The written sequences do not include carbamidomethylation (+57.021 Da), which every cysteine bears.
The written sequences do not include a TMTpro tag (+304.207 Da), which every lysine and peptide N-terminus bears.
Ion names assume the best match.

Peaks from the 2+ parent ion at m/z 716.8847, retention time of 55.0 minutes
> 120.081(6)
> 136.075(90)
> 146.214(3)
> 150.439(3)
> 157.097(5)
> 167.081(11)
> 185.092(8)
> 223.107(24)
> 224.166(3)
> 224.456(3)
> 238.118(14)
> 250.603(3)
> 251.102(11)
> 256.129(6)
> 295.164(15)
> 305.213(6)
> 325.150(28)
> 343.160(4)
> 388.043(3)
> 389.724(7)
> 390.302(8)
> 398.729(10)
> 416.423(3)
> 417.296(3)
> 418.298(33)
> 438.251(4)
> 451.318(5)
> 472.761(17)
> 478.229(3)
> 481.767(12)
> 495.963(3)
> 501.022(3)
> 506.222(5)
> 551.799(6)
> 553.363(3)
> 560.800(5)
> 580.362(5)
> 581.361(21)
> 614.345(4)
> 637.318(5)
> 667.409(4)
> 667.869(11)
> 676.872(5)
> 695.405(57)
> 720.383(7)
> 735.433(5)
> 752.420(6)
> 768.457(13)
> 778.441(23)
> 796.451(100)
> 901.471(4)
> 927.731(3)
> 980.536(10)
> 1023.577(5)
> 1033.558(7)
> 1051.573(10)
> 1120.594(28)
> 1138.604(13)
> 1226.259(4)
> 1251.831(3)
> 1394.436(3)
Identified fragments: 295.164 [y2] | 637.318 [y6] | 418.298 [b1] | 581.361 [b2] | 695.405 [b3] | 796.451 [b4] | 980.536 [b6] | 1051.573 [b7] | 1138.604 [b8] | 778.441 [b4-H2O] | 1033.558 [b7-H2O] | 1120.594 [b8-H2O] | 390.302 [a1] | 553.363 [a2] | 667.409 [a3] | 768.457 [a4] | 1023.577 [a7] | 157.097 [internal PS-CO] | 167.081 [internal PS-H2O] | 185.092 [internal PS] | 223.107 [internal SY-CO] | 238.118 [internal PSA-H2O] | 251.102 [internal SY] | 256.129 [internal PSA] | 343.160 [internal PSAS] | 506.222 [internal PSASY] | 136.075 [imm. Y] | 305.213 [tag ion]
Sequence: IYNTPSASYL [99%]
Modified residues: only the fixed ones
Bonds covered: 7 of 9
Source protein: Neural cell adhesion molecule 1 (NCAM1, P13591)
Protein positions: 465-474
Taxon: Homo sapiens
Measured neutral mass: 1431.755 Da
Order not shown by the fragments: P5-S6, Y9-L10

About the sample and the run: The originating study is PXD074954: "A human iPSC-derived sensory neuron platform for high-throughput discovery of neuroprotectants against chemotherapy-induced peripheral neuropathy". The sample analysed here came from Homo sapiens. Sample details: run type: fraction series; extract: Fe-NTA phosphopeptide enrichment; fraction: 4. The peptides result from digestion with trypsin. Note that the data were acquired on Orbitrap Ascend with HCD fragmentation.